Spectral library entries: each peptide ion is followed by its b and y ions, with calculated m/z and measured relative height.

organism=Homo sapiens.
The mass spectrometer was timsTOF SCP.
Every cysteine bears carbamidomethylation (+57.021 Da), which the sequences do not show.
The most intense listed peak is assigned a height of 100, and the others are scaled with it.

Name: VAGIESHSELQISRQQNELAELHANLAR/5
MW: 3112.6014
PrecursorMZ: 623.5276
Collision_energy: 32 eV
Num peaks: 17
397.735 37 y7++
462.257 42 y8++
473.283 100 y4
497.775 51 y9++
544.320 31 y5
675.860 23 y12++
681.379 62 y6
694.352 55 b7
754.397 57 b14++
794.463 14 y7
803.918 32 y14++
910.427 25 b9
923.506 38 y8
939.477 37 b17++
982.027 34 y17++
994.543 15 y9
1160.580 28 b21++

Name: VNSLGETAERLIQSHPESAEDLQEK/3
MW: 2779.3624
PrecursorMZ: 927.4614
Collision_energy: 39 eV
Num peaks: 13
301.151 66 b3
404.214 54 y3
517.298 44 y4
600.299 88 b6
632.325 81 y5
701.346 39 b7
772.384 80 b8
818.426 100 b15++
931.474 78 b17++
1091.043 6 y19++
1132.543 66 b21++
1145.532 47 y10
1155.564 97 y20++

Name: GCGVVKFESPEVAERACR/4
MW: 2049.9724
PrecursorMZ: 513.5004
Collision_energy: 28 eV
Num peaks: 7
275.081 61 b3
495.743 53 y8++
544.269 28 y9++
587.785 100 y10++
725.841 51 y12++
748.381 54 b7
839.422 65 y14++

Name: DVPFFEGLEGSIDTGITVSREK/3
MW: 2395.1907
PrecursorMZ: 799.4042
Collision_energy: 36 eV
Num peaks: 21
312.155 62 b3
432.257 42 y3
495.783 40 y9++
519.289 64 y4
606.292 38 b5
609.838 39 y11++
618.357 53 y5
653.354 76 y12++
681.865 55 y13++
719.405 61 y6
746.386 55 y14++
802.928 66 y15++
831.439 44 y16++
889.510 14 y8
895.960 58 y17++
969.494 64 y18++
990.558 21 y9
1034.483 49 b9
1043.029 46 y19++
1091.555 100 y20++
1105.585 29 y10